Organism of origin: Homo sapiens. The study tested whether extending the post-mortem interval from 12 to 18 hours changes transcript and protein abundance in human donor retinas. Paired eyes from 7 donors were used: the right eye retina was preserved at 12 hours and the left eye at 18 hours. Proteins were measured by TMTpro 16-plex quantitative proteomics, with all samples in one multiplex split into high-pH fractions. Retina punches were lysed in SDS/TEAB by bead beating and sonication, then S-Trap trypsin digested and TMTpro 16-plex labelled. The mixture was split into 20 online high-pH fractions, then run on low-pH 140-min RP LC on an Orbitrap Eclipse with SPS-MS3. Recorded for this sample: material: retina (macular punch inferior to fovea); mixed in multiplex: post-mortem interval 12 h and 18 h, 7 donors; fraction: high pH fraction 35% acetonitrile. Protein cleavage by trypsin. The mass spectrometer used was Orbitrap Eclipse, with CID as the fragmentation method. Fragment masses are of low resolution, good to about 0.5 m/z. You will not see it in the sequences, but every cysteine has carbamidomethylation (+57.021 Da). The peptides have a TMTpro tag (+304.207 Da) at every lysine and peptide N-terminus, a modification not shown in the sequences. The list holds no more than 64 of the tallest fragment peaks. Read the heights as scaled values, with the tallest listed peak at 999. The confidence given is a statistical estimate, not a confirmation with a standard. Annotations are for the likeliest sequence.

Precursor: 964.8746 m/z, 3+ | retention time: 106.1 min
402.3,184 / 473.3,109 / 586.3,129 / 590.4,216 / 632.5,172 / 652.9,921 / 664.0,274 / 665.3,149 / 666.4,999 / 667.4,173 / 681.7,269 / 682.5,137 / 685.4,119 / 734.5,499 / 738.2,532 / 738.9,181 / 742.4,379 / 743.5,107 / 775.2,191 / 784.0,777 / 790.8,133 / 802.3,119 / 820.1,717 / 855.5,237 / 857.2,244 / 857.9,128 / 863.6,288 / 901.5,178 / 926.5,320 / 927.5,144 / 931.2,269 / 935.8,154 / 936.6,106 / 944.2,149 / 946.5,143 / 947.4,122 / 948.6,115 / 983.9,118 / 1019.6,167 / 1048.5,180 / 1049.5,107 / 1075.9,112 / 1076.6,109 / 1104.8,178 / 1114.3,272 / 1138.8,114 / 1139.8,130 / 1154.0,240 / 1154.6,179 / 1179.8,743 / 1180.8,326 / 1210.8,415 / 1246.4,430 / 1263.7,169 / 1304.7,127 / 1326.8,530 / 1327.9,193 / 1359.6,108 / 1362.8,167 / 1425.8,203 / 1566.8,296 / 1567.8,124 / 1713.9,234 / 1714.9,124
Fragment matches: 402.3: y4; 473.3: y5; 586.3: y6; 590.4: y13++; 652.9: b10++; 664.0: y14++; 666.4: b3; 685.4: y7; 734.5: b11++; 742.4: y8; 743.5: y8 M+1; 784.0: b12++; 855.5: y9; 857.9: b13++; 926.5: y10; 927.5: y10 M+1; 983.9: b16++; 1019.6: b17++; 1076.6: b18++; 1104.8: b19++; 1114.3: y23++; 1154.0: b20++; 1179.8: y13; 1180.8: y13 M+1; 1210.8: b21++; 1246.4: b22++; 1304.7: b10; 1326.8: y14; 1327.9: y14 M+1; 1425.8: y15; 1566.8: b12; 1567.8: b12 M+1; 1713.9: b13; 1714.9: b13 M+1
Assignment: TFIPGQGNNAYVFPGVALGVIAGGIR
Posterior probability: 99%
Modified residues: only the fixed ones | Formula: C128[13C]7H211N33[15N]2O35 | Theoretical neutral mass: 2891.5982 Da | Bonds covered: 12 of 25 | Source protein: NADP-dependent malic enzyme, mitochondrial (ME3, Q16798) | Neutral mass: 2891.602 Da